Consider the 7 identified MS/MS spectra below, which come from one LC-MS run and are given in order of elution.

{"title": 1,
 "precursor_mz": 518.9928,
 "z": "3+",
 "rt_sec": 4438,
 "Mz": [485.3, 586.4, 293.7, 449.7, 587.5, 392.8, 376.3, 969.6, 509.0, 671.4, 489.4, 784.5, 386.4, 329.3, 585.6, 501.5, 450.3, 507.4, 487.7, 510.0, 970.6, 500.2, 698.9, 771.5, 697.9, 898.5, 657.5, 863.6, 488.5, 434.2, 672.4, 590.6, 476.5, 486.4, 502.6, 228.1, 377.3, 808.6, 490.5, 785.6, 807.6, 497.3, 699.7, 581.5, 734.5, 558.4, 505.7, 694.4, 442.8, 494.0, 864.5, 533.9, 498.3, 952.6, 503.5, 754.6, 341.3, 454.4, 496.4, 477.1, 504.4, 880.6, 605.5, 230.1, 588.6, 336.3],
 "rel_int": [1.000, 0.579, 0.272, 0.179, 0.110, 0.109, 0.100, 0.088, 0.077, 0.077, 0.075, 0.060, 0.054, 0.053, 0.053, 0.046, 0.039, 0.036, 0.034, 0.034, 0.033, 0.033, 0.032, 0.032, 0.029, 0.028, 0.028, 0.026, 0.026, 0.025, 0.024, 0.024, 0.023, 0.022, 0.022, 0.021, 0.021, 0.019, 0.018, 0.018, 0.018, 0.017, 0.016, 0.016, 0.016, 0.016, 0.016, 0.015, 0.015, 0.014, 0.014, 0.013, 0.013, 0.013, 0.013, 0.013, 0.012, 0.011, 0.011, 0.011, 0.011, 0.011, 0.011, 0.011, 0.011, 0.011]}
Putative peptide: [TMT6plex]-GGDVLLNAPLK[TMT6plex]
Estimated probability: 0.99
Monoisotopic mass: 1553.9547 Da | Precursor error: +1.2 ppm | Explained intensity: 76%
Marked peaks:
- 293.7: y3 2+
- 329.3: y4 2+
- 376.3: y1
- 377.3: y1 13C
- 386.4: y5 2+
- 392.8: b6 2+
- 449.7: b7 2+
- 485.3: b8 2+
- 489.4: y2
- 490.5: y2 13C
- 586.4: y3
- 587.5: y3 13C
- 590.6: b10 2+
- 657.5: y4
- 671.4: b5
- 672.4: b5 13C
- 771.5: y5
- 784.5: b6
- 785.6: b6 13C
- 898.5: b7
- 969.6: b8
- 970.6: b8 13C

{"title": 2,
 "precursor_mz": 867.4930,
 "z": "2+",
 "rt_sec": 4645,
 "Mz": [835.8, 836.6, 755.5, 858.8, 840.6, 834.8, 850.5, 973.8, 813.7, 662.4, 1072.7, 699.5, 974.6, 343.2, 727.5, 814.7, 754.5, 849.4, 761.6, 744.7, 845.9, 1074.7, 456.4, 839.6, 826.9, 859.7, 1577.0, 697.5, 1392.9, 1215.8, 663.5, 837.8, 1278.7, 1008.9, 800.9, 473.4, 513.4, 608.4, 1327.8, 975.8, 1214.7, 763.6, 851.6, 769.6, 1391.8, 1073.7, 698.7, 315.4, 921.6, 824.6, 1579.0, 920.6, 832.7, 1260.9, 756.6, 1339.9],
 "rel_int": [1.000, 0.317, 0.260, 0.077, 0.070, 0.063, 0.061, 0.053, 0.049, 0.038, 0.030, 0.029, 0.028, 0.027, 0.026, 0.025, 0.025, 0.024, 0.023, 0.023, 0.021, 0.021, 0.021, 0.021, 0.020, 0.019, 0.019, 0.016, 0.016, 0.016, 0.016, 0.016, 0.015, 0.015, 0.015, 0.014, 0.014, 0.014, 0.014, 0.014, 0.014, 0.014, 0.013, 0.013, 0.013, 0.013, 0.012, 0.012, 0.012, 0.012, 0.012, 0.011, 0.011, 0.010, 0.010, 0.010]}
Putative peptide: [TMT6plex]-LLGM[Oxidation]TPLTPAVGYR
Estimated probability: 0.90
Monoisotopic mass: 1732.9749 Da | Precursor error: -2.0 ppm | Explained intensity: 12%
Marked peaks:
- 343.2: b1
- 456.4: b2
- 662.4: y6
- 663.5: y6 13C
- 761.6: b5
- 840.6: b6-H2O
- 973.8: y9
- 974.6: y9 13C
- 1072.7: b8
- 1073.7: b8 13C
- 1074.7: y10

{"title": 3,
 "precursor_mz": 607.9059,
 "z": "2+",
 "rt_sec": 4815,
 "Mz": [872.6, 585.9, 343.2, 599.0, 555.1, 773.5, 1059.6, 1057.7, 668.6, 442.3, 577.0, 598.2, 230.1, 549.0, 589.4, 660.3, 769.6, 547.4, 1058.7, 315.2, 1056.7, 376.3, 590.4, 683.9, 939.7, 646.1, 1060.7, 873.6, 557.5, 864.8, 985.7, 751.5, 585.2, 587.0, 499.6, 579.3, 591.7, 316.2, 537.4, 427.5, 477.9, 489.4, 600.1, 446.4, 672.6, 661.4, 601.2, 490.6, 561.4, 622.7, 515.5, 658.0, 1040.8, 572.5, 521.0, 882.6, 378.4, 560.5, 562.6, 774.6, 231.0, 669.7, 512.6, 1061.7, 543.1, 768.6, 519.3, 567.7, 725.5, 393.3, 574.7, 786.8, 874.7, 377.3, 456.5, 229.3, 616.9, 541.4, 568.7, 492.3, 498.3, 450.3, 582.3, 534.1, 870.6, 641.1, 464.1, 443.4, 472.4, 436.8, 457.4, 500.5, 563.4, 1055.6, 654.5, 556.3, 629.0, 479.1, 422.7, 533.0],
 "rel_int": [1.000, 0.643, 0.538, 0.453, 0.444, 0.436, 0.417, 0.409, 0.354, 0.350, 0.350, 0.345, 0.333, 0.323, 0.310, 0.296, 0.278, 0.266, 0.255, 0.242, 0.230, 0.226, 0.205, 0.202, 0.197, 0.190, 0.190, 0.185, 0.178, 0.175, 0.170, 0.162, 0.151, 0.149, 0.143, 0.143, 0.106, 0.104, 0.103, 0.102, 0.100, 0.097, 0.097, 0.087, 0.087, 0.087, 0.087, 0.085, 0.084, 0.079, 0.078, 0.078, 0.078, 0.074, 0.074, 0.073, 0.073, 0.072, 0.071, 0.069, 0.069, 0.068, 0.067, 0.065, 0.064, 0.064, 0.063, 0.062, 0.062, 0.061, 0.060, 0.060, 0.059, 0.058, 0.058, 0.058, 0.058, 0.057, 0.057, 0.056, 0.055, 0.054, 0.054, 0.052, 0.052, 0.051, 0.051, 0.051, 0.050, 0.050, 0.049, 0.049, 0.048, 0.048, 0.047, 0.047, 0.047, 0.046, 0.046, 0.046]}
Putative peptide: [TMT6plex]-IVILTIGTR
Estimated probability: 0.99
Monoisotopic mass: 1213.7961 Da | Precursor error: +0.9 ppm | Explained intensity: 36%
Marked peaks:
- 315.2: a1 or y3-H2O
- 343.2: b1
- 436.8: y8 2+
- 442.3: b2
- 443.4: b2 13C
- 446.4: y4
- 537.4: b3-H2O
- 547.4: y5
- 599.0: precursor-H2O 2+
- 660.3: y6
- 661.4: y6 13C
- 668.6: b4
- 669.7: b4 13C
- 751.5: b5-H2O
- 769.6: b5
- 773.5: y7
- 774.6: y7 13C
- 872.6: y8
- 873.6: y8 13C
- 882.6: b6
- 939.7: b7
- 1040.8: b8

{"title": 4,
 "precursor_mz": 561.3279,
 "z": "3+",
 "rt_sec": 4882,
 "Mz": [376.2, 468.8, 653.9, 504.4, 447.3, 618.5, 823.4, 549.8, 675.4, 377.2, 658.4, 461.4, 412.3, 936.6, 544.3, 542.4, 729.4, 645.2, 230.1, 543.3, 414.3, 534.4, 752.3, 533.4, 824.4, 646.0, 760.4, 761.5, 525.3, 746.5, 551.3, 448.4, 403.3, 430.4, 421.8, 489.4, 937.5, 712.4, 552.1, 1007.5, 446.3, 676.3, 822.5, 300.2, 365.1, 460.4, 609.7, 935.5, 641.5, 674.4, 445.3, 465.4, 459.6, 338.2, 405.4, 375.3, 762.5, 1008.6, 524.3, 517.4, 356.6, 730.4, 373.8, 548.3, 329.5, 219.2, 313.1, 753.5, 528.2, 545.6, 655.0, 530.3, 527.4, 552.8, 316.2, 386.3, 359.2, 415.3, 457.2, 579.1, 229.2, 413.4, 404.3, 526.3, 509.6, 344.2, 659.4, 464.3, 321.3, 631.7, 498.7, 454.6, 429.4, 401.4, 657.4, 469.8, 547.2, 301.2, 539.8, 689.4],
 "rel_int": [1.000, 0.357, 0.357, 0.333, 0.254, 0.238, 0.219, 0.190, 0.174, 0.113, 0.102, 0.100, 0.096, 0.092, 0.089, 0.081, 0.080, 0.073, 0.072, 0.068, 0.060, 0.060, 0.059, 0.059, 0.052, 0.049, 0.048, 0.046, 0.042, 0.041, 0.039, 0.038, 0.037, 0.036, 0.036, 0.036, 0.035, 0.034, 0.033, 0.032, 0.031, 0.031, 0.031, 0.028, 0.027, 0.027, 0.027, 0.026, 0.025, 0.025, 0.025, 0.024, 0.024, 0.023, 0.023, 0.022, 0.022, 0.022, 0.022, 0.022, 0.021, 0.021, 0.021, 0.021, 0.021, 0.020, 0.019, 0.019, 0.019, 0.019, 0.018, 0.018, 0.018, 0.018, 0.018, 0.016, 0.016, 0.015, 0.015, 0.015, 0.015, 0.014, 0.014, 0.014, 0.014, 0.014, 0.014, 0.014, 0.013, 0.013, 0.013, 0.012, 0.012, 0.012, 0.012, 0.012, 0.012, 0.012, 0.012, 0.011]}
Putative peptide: [TMT6plex]-EFFVAIANNAK[TMT6plex]
Estimated probability: 0.99
Monoisotopic mass: 1680.9605 Da | Precursor error: +0.8 ppm | Explained intensity: 64%
Marked peaks:
- 373.8: y5 2+
- 376.2: y1
- 377.2: y1 13C
- 412.3: b5 2+
- 447.3: y2
- 448.4: y2 13C
- 468.8: b6 2+
- 504.4: b7 2+
- 544.3: y3-NH3
- 618.5: b9 2+
- 653.9: b10 2+
- 658.4: y4-NH3
- 659.4: y4-NH3 13C
- 675.4: y4
- 676.3: y4 13C
- 729.4: y5-NH3
- 730.4: y5-NH3 13C
- 746.5: y5
- 752.3: b4
- 753.5: b4 13C
- 823.4: b5
- 824.4: b5 13C
- 936.6: b6
- 937.5: b6 13C
- 1007.5: b7
- 1008.6: b7 13C

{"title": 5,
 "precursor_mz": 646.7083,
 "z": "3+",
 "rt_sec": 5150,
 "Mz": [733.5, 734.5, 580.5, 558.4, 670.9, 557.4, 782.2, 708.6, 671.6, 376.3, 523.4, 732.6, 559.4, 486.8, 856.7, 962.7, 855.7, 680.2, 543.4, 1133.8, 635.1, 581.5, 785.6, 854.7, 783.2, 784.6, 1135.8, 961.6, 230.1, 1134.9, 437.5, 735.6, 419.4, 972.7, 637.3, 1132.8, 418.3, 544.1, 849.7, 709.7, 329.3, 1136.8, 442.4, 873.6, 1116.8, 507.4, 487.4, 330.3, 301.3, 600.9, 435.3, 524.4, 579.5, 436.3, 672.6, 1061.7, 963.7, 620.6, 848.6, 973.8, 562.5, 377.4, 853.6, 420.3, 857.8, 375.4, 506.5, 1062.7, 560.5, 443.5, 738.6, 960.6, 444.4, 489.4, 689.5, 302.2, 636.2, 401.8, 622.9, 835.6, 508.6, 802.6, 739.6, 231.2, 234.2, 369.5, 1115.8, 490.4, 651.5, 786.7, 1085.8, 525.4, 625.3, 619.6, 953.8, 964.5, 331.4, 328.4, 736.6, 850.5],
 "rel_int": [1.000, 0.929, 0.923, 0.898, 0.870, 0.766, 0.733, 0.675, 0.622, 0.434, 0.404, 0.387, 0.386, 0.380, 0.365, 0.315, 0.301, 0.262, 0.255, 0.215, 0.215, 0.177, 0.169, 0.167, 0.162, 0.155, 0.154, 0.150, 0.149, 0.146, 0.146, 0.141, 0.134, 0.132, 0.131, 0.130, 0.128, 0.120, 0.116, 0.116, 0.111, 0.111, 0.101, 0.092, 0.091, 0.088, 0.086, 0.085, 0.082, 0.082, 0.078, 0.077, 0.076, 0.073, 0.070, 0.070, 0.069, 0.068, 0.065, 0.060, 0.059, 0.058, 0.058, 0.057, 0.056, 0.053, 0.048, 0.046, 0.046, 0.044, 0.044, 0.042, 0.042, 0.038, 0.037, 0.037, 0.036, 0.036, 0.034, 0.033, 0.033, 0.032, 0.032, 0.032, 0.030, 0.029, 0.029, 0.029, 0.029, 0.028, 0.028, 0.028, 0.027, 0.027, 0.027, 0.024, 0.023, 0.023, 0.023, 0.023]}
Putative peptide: [TMT6plex]-M[Oxidation]LAQLAVLDSAGFK[TMT6plex]
Estimated probability: 0.99
Monoisotopic mass: 1937.1062 Da | Precursor error: -1.6 ppm | Explained intensity: 30%
Marked peaks:
- 376.3: y1
- 486.8: b7 2+
- 523.4: y2
- 524.4: y2 13C
- 543.4: b8 2+ or b3-H2O
- 580.5: y3
- 581.5: y3 13C
- 600.9: b9 2+
- 651.5: y4
- 670.9: b11-H2O 2+
- 680.2: b11 2+
- 708.6: b12 2+
- 738.6: y5
- 784.6: b5-H2O
- 802.6: b5
- 835.6: y6-H2O
- 853.6: y6
- 873.6: b6
- 972.7: b7
- 973.8: b7 13C
- 1085.8: b8

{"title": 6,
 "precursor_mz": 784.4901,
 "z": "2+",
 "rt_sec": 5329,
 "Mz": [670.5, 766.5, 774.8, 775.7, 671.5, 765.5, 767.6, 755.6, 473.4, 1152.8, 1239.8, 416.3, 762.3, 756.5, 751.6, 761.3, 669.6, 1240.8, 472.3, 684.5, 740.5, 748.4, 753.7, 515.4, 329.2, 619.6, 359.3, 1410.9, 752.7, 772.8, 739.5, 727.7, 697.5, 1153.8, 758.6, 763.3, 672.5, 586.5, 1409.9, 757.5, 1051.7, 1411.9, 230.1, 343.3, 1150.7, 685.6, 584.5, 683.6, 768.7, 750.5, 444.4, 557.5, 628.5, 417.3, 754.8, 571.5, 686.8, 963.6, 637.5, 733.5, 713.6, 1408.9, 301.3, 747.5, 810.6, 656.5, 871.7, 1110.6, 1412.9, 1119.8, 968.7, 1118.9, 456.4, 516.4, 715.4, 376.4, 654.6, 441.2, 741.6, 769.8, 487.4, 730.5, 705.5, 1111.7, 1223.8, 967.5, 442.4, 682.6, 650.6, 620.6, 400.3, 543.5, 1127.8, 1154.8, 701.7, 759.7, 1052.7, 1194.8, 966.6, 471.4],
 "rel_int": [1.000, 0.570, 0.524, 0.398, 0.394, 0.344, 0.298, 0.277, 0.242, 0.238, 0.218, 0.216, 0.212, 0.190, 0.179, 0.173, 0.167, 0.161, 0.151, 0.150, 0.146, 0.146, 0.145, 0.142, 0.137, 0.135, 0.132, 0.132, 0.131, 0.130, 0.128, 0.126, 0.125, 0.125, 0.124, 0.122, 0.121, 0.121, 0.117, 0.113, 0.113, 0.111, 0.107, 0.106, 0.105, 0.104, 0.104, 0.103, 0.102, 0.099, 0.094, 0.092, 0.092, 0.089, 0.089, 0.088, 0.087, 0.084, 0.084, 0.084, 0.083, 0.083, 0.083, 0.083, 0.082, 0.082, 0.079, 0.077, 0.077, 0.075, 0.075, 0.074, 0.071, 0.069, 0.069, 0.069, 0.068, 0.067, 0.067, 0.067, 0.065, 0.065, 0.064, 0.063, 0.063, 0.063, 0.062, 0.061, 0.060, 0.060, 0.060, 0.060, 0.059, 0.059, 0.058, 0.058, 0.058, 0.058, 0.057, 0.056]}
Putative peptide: [TMT6plex]-VSPALLGTILAQR
Estimated probability: 0.99
Monoisotopic mass: 1566.9660 Da | Precursor error: -0.2 ppm | Explained intensity: 18%
Marked peaks:
- 301.3: a1
- 329.2: b1
- 416.3: b2
- 487.4: y4
- 584.5: b4
- 684.5: y6-NH3
- 697.5: b5
- 740.5: y7-H2O
- 758.6: y7
- 759.7: y7 13C
- 810.6: b6
- 871.7: y8
- 966.6: y9-H2O
- 967.5: y9-NH3
- 968.7: b8
- 1152.8: y11
- 1153.8: y11 13C
- 1194.8: b10
- 1239.8: y12
- 1240.8: y12 13C

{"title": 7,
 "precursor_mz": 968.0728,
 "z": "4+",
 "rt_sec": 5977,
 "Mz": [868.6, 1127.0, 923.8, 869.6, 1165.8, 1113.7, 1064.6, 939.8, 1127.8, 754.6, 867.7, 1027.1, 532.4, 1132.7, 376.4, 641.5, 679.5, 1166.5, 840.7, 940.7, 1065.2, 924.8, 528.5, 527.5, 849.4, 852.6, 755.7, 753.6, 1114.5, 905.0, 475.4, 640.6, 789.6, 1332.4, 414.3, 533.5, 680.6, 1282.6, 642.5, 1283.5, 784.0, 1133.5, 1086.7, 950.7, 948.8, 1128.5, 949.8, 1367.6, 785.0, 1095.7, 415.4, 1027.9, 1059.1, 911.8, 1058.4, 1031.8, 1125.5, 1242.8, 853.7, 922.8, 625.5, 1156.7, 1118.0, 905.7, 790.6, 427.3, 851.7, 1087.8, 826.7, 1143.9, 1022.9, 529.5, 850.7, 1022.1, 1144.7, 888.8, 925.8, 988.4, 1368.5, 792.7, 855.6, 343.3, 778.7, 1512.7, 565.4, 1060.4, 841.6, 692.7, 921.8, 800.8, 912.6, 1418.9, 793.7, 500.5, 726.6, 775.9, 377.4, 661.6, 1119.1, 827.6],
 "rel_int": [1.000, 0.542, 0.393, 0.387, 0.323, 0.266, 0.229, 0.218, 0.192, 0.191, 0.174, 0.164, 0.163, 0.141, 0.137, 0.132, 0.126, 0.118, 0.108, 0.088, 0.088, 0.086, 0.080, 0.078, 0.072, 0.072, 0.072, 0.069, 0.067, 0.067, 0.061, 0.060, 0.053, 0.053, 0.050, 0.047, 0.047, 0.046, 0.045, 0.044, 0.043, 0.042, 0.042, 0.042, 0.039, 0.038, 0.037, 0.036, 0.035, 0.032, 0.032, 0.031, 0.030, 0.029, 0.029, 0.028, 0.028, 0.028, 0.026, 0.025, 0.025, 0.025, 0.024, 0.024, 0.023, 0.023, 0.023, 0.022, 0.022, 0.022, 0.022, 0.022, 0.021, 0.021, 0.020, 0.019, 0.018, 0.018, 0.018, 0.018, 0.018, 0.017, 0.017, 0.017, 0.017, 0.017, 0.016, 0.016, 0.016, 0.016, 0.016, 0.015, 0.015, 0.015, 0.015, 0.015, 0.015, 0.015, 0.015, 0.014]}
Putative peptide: [TMT6plex]-FDAILPPGTGAILAIGASK[TMT6plex]PTLVATADGLFGVK[TMT6plex]
Estimated probability: 0.99
Monoisotopic mass: 3868.2686 Da | Precursor error: -1.7 ppm | Explained intensity: 37%
Marked peaks:
- 376.4: y1
- 475.4: y2
- 532.4: y3
- 533.5: y3 13C
- 679.5: y4
- 680.6: y4 13C
- 789.6: b5
- 790.6: b5 13C
- 840.7: b15 2+
- 867.7: y22 3+
- 868.6: b6-H2O or b16 2+
- 1031.8: y16 2+
- 1095.7: y18 2+
- 1113.7: a9
- 1127.0: b19 2+ or y31 3+
- 1282.6: b22 2+
- 1367.6: b24 2+

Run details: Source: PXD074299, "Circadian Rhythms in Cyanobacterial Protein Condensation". The sample was sourced from Synechococcus elongatus PCC 7942 = FACHB-805. The study asks how the circadian clock controls glycogen metabolism in the cyanobacterium Synechococcus elongatus PCC 7942, focusing on rhythmic condensation of glycogen synthase GlgA. Cells collected at dawn and dusk were separated into insoluble pellet and soluble supernatant fractions, and their proteomes were compared by TMT-labelled quantitative proteomics. Recorded for this sample: strain: PCC 7942; time: dusk; extract: insoluble pellet fraction. Proteolysis: trypsin. Instrument and fragmentation method: Orbitrap Fusion Lumos, CID. Fragment tolerance: 0.5 m/z.